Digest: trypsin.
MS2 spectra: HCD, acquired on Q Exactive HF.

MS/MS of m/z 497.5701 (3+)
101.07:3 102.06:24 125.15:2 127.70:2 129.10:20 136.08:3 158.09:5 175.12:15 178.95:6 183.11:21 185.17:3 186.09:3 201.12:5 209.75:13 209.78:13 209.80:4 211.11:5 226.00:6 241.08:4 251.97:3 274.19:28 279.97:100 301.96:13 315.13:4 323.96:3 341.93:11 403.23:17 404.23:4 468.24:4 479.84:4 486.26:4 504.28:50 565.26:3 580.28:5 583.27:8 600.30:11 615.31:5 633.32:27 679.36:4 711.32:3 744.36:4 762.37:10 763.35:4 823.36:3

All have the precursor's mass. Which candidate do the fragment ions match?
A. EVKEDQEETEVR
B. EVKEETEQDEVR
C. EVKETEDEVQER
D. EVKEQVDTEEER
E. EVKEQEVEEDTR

Candidate A. b and y ion matches: 7 for A, 4 for B, 2 for C, 2 for D and 2 for E.

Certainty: 0.99
Identified fragments: 101.07 imm. Q, 102.06 a_1+, 158.09 y_1-NH3+, 175.12 y_1+, 201.12 a_2+, 211.11 b_2-H2O+, 274.19 y_2+, 403.23 y_3+, 468.24 b_4-H2O+, 486.26 b_4+, 504.28 y_4+, 583.27 b_5-H2O+, 615.31 y_5-H2O+, 633.32 y_5+, 711.32 b_6-H2O+, 744.36 y_6-H2O+, 762.37 y_6+